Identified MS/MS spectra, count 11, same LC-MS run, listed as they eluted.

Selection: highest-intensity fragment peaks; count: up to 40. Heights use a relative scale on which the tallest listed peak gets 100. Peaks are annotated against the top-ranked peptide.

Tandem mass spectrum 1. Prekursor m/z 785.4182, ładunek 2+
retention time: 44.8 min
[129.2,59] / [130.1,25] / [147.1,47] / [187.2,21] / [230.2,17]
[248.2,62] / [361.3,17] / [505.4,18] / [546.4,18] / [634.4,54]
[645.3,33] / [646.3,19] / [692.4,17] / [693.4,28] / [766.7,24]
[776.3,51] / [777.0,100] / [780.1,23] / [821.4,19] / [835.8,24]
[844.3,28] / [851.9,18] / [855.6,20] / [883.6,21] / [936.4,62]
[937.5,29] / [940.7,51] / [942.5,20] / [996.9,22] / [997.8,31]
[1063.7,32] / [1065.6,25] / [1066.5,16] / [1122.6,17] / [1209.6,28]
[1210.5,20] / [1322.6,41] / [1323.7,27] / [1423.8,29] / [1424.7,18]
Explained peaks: 129.2 a1; 147.1 y1; 230.2 y2-H2O; 248.2 y2; 361.3 y3; 505.4 y5; 546.4 b4; 634.4 y6; 693.4 b5; 776.3 parent-H2O^2; 821.4 b6; 936.4 b7; 937.5 b7+i; 1065.6 b8; 1066.5 b8+i; 1122.6 b9; 1209.6 b10; 1210.5 b10+i; 1322.6 b11; 1323.7 b11+i; 1423.8 b12; 1424.7 b12+i
ID: RIIYFQDEGSLTK (prob. 0.99)

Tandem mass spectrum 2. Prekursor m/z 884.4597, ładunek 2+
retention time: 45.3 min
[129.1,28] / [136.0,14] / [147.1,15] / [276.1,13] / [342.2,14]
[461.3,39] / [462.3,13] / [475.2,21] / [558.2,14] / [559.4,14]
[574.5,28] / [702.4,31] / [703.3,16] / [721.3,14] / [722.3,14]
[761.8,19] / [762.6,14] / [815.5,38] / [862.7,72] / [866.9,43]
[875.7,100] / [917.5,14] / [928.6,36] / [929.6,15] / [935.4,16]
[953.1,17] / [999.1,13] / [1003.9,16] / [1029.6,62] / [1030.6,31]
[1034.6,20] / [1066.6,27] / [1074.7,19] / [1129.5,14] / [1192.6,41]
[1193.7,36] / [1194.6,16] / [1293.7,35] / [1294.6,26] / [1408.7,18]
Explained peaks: 129.1 y1-H2O; 136.0 imm Y; 147.1 y1; 276.1 y2; 342.2 b4-H2O; 461.3 y4; 462.3 y4+i; 475.2 b5; 558.2 b6-H2O; 574.5 y5; 702.4 y6; 703.3 y6+i; 721.3 b7-H2O; 722.3 b7-NH3; 761.8 y13^2; 815.5 y7; 875.7 parent-H2O^2; 928.6 y8; 929.6 y8+i; 935.4 b9-H2O; 1029.6 y9; 1030.6 y9+i; 1066.6 b10; 1192.6 y10; 1193.7 y10+i; 1194.6 b11; 1293.7 y11; 1294.6 y11+i; 1408.7 y12
ID: SGTNDTYTIIQLGKEK (prob. 0.99)

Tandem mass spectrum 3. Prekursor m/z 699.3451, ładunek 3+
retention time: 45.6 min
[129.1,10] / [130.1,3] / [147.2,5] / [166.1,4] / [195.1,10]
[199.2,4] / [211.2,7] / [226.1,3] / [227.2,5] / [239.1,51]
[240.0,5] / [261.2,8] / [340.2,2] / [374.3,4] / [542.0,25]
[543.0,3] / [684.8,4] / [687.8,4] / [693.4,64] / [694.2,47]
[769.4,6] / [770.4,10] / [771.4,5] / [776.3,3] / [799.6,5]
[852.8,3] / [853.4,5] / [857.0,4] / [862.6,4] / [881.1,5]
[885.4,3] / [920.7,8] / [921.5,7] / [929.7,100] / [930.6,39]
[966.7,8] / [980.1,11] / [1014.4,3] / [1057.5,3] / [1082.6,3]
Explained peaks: 129.1 y1-H2O; 147.2 y1; 211.2 a2; 239.1 b2; 261.2 y2; 374.3 y3; 542.0 y8^2; 693.4 parent-H2O^3; 770.4 a7; 799.6 y13^2; 881.1 y14^2; 929.7 y15^2; 966.7 b16-H2O^2; 980.1 y16^2; 1014.4 b9; 1082.6 y8
ID: HTPYGNQTDYRIFELNK (prob. 0.99)

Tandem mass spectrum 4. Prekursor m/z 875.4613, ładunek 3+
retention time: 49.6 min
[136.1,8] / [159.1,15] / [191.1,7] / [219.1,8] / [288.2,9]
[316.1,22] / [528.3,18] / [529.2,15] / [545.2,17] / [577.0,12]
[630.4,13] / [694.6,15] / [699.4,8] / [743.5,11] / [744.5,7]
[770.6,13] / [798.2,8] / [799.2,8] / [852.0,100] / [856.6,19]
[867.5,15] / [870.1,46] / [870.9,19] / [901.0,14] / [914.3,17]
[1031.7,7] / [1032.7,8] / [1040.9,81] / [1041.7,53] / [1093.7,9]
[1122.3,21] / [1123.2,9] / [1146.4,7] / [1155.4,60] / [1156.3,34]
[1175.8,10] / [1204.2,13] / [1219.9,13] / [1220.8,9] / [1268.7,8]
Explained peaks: 159.1 imm W; 288.2 a2; 316.1 b2; 545.2 b5; 630.4 y5; 699.4 b7; 743.5 y6; 770.6 y22^3; 798.2 b8; 856.6 y7; 867.5 b9-H2O; 914.3 y16^2; 1031.7 y19-H2O^2; 1040.9 y19^2; 1146.4 y22-H2O^2; 1155.4 y22^2; 1219.9 y23^2; 1268.7 y11
ID: WEGGDPGVSNQKTPTTILLTPERK (prob. 0.90)

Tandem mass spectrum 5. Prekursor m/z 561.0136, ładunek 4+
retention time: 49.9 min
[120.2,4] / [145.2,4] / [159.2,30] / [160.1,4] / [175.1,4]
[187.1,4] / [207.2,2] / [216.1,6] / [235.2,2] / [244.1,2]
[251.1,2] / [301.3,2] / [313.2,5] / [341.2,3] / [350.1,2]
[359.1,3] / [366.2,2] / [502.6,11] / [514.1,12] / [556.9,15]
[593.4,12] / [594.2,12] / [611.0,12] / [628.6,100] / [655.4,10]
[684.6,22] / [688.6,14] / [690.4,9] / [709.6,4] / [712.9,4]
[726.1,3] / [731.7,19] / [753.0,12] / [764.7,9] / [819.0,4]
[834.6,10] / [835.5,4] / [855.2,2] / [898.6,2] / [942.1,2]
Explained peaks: 120.2 imm F; 145.2 a2; 159.2 imm W; 175.1 y1; 341.2 b3-H2O; 359.1 b3; 502.6 y13^3; 611.0 y11^2; 628.6 y16^3; 684.6 y12^2; 688.6 y5; 690.4 y17^3; 709.6 y18^3; 753.0 y13^2; 834.6 y14^2
ID: DGWSQYHFVASSSTIERDR (prob. 0.99)

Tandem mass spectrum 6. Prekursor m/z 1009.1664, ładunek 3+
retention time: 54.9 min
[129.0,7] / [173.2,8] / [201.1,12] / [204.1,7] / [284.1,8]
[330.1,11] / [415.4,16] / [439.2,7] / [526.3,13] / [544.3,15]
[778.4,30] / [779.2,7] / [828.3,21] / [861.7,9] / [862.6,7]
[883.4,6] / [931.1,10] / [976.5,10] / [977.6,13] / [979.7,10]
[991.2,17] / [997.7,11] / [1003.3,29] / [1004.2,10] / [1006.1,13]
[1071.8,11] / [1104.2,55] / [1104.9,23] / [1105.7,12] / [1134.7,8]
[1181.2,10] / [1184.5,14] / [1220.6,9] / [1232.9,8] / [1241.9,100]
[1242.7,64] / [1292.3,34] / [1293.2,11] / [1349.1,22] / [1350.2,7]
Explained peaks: 129.0 y1-H2O; 173.2 a2; 201.1 b2; 330.1 b3; 526.3 b5-H2O; 544.3 b5; 828.3 y22^3; 861.7 y23^3; 979.7 y17^2; 997.7 b9; 1003.3 parent-H2O^3; 1006.1 y18-H2O^2; 1071.8 y19^2; 1184.5 y21-NH3^2 or y21-H2O^2; 1241.9 y22^2; 1292.3 y23^2; 1349.1 y24^2
ID: EAELTPENIAAAREESEPEVKEDVIEK (prob. 0.90)

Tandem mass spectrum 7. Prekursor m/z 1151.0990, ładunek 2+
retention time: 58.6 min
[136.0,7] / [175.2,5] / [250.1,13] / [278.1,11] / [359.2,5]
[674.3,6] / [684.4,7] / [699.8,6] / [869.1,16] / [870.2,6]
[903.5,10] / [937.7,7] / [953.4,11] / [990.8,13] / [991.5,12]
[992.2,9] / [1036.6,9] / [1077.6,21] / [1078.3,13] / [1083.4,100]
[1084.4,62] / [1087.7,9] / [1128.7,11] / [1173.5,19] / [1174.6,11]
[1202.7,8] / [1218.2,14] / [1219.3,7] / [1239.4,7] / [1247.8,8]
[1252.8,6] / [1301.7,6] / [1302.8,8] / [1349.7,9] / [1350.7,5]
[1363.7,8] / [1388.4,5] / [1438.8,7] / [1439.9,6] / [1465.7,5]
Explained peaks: 136.0 imm Y; 175.2 y1; 359.2 b3; 674.3 y6; 1128.7 b9; 1173.5 y11; 1174.6 y11+i; 1301.7 y12; 1438.8 y13; 1439.9 y13+i
ID: TEQYVELHKGEVVDVMVIGR (prob. 0.90)

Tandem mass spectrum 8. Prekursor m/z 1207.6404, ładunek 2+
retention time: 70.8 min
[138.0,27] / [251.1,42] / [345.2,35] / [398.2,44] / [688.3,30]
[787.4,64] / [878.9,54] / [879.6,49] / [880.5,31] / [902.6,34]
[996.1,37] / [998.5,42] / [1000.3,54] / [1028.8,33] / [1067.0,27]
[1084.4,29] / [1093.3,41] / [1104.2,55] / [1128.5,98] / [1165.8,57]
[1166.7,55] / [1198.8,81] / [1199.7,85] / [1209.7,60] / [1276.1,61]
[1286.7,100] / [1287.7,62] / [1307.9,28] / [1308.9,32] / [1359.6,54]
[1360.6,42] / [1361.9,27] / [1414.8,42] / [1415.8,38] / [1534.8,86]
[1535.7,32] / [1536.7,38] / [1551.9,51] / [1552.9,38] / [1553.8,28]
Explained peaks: 345.2 y3; 688.3 y6; 787.4 y7; 902.6 y8; 1000.3 b8; 1028.8 y18^2; 1128.5 b9; 1198.8 parent-H2O^2; 1286.7 y12; 1287.7 y12+i; 1414.8 y13; 1415.8 y13+i; 1551.9 y14; 1552.9 y14+i
ID: TEQYVELHKGEVVDVMVIGRL (prob. 0.90)

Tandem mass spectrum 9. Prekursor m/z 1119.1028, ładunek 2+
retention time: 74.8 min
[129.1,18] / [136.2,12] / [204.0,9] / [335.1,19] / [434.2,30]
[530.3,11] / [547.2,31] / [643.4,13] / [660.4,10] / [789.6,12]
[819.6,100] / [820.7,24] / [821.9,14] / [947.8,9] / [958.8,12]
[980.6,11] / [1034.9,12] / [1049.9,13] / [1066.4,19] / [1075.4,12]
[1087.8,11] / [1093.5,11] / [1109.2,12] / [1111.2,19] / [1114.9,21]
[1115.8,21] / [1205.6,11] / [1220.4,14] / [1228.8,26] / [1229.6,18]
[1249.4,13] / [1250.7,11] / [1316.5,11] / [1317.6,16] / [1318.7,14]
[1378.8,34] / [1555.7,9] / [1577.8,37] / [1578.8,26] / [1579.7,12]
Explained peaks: 129.1 y1-H2O; 136.2 imm Y; 335.1 b3; 434.2 b4; 530.3 b5-NH3; 547.2 b5; 643.4 b6-NH3; 660.4 b6; 789.6 y13^2; 980.6 y17^2 or b17-H2O^2; 1317.6 y11; 1318.7 y11+i; 1577.8 y13; 1578.8 y13+i
ID: NYGVIIPYPPSNRYETLLK (prob. 0.90)

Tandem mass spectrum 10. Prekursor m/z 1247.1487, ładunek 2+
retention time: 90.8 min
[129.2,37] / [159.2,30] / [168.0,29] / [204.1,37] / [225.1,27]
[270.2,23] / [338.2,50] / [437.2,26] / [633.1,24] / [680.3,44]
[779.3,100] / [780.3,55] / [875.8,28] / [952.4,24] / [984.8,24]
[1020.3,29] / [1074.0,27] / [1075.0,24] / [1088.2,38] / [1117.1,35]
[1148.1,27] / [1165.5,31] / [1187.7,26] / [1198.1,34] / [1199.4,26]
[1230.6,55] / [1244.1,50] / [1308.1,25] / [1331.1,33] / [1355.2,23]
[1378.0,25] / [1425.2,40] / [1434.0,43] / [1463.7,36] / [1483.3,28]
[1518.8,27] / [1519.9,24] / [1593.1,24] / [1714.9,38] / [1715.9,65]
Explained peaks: 225.1 b2; 338.2 b3; 437.2 b4; 680.3 b6; 779.3 b7; 780.3 b7+i; 1020.3 y19-H2O^2; 1230.6 y11-NH3; 1518.8 y14; 1519.9 y14+i; 1714.9 y16
ID: SHLVNEVPVLASPDLLSEVSEMK (prob. 0.90)

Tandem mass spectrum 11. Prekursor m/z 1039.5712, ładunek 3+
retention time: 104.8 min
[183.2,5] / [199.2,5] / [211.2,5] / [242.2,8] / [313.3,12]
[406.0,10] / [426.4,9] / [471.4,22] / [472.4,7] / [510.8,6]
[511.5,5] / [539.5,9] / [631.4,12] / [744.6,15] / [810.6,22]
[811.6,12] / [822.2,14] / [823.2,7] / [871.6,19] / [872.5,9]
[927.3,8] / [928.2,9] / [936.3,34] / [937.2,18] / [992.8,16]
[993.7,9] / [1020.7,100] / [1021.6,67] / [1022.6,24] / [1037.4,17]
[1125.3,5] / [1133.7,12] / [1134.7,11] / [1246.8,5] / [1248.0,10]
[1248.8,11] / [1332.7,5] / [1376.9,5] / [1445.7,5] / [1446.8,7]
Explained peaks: 242.2 b2; 313.3 b3; 406.0 y7^2; 426.4 b4; 471.4 y4; 472.4 y4+i; 510.8 y9^2; 511.5 a5; 539.5 b5; 810.6 y7; 811.6 y7+i; 822.2 b15^2; 871.6 b16^2; 936.3 b17^2; 992.8 b18^2; 1020.7 y9; 1021.6 y9+i; 1133.7 y10; 1134.7 y10+i; 1246.8 y11
ID: LQALLGDNEKMNLSDVELIPLPLEPQVK (prob. 0.90)

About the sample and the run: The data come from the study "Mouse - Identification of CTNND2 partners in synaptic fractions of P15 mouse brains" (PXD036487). Biological source: Mus musculus. The proteins underwent trypsin digestion. Precursors were fragmented using HCD; instrument: Orbitrap Fusion. Low-resolution MS/MS; allow 0.5 m/z on fragment masses.